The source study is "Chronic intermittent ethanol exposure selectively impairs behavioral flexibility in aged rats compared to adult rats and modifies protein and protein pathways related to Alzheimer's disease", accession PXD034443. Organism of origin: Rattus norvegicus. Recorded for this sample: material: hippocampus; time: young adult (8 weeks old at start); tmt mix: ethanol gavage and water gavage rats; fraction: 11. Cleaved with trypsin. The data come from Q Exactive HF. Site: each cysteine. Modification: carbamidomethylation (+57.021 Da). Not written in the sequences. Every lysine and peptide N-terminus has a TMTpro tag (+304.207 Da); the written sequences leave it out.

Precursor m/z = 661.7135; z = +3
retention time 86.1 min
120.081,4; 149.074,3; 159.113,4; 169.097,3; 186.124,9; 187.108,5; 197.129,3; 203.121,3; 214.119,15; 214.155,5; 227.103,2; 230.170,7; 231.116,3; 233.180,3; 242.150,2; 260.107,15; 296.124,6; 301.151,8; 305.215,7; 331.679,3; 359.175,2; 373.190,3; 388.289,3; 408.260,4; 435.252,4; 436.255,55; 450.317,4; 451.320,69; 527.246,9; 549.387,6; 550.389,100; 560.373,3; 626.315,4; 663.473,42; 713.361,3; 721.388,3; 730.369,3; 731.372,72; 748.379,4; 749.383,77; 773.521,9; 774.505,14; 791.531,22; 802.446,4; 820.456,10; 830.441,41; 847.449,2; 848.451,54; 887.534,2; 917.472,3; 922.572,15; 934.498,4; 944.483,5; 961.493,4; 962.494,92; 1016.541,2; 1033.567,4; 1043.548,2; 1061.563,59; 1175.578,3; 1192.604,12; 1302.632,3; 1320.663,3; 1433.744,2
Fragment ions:
- y1, 451.32
- y2, 550.39
- y3, 663.47
- y4, 791.53
- y5, 922.57
- b1, 436.26
- b4, 749.38
- b5, 848.45
- b6, 962.49
- b7, 1061.56
- b8, 1192.60
- b9, 1320.66
- b10, 1433.74
- y4-H2O, 773.52
- y4-NH3, 774.51
- b4-H2O, 731.37
- b5-H2O, 830.44
- b6-H2O, 944.48
- b7-H2O, 1043.55
- b8-NH3, 1175.58
- a1, 408.26
- a4, 721.39
- a5, 820.46
- a6, 934.50
- a7, 1033.57
- int SV-CO, 159.11
- int SV-H2O, 169.10
- int VN-CO, 186.12
- int SV, 187.11
- int VM-CO, 203.12
- int VN, 214.12
- int QI-CO, 214.16
- int PE, 227.10
- int VM, 231.12
- int QI, 242.15
- int MQ, 260.11
- int SVN, 301.15
- int VMQ, 359.18
- int MQI, 373.19
- int PESVN, 527.25
- int PESVNV, 626.32
- cleaved tag, 305.22
Sequence: MPESVNVMQIVK
Match probability: 99%
Modifications: only the fixed ones
Explained intensity: 92%
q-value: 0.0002
Source protein: Regulatory associated protein of MTOR, complex 1 (Rptor, D3ZDU2)
Location: 1261-1272
Neutral mass: 1982.119 Da